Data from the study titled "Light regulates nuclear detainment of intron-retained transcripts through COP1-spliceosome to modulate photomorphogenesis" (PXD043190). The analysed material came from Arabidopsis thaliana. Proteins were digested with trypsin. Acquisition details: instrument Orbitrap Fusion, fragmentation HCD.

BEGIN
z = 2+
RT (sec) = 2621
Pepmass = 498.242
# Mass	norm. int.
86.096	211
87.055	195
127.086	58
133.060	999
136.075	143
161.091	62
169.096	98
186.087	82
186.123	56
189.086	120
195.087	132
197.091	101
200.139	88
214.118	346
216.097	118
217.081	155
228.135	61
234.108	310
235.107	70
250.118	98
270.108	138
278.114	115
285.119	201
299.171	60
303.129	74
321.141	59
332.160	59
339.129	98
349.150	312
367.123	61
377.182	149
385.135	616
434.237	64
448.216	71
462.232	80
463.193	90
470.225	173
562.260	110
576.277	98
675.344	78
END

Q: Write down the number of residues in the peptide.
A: Peptide length = 9 residues.

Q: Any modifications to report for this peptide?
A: No modification to report.

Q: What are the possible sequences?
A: VNYANISTN, 99%

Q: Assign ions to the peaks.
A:
133.060  y1
234.108  y2
321.141  y3
214.118  b2
377.182  b3
448.216  b4
562.260  b5
675.344  b6
216.097  y2-18
217.081  y2-17
303.129  y3-18
197.091  b2-17
186.123  a2
161.091  int ST-28
186.087  int AN
189.086  int ST
200.139  int NI-28
228.135  int NI
235.107  int YA
250.118  int NY-28
278.114  int NY
299.171  int ANI
349.150  int NYA
462.232  int YANI
463.193  int NYAN
86.096  Imm-L/I
87.055  Imm-N
136.075  Imm-Y